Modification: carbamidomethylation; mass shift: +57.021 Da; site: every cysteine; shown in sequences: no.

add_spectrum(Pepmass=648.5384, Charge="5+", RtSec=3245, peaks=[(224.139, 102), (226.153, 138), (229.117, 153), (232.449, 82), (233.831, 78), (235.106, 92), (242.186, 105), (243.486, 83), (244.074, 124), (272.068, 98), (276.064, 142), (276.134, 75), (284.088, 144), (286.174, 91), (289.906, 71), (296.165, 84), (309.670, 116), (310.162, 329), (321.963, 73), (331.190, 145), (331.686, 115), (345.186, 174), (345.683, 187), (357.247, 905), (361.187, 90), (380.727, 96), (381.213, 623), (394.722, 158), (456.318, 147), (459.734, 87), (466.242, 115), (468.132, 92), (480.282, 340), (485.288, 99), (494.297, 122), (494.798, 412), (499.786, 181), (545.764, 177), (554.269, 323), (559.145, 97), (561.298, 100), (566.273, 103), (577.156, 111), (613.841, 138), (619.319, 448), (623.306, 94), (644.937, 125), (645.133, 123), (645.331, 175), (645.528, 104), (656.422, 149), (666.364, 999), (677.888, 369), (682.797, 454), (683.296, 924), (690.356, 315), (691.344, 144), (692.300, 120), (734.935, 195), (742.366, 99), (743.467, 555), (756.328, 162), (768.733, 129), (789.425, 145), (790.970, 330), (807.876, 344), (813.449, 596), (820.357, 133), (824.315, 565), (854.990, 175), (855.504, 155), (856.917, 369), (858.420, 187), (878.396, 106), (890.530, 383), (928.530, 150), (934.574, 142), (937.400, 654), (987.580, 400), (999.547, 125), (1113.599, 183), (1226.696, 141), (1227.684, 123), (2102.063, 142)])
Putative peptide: QLKEHAVEGDCDFQLLKLDGKFSVVYAK via the M+1 peak (0.90)
PTMs: only the fixed ones | Share of listed intensity explained: 46% | From protein: Alpha-2-HS-glycoprotein (AHSG, P02765) | Residues: 104-131 | Organism: Homo sapiens | Observed mass: 3237.656 Da (M+1 peak) | Residues whose order the peaks leave open: Q1-D10, C11-D12, G20-K21, F22-V24, Y26-K28
Fragment ions: 224.139 b(2)-H2O+, 229.117 int VE, 235.106 int FS, 242.186 int LK, 276.064 int DC, 276.134 int FQ, 286.174 int SVV, 309.670 b(5)-H2O++, 310.162 b(5)-NH3++, 345.186 b(6)-H2O++, 345.683 b(6)-NH3++, 381.213 y(3)+, 394.722 b(7)-H2O++, 459.734 b(8)-NH3++, 466.242 int KEHA, 480.282 y(4)+, 499.786 y(9)++, 545.764 b(10)-NH3++, 554.269 b(10)++, 613.841 y(11)++, 619.319 b(5)-NH3+, 644.937 p-NH3^5, 645.133 p-NH3^5 M+1, 645.331 p-NH3^5 M+2, 645.528 p-NH3^5 M+3, 677.888 y(12)++, 682.797 b(12)-H2O++, 683.296 b(12)-NH3++, 690.356 b(6)-NH3+, 756.328 b(13)-H2O++, 789.425 b(7)-NH3+, 790.970 y(14)++, 813.449 y(7)+, 820.357 b(14)-H2O++, 854.990 y(15)++, 928.530 y(16)++, 1113.599 y(10)+

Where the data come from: Biological source: Homo sapiens. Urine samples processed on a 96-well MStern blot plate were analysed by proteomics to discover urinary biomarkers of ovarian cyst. Conditions of this sample: material: urine; method: MStern blot, Q Exactive, 75 min gradient, DDA. Proteins were subjected to digestion with trypsin. Fragmentation type: HCD.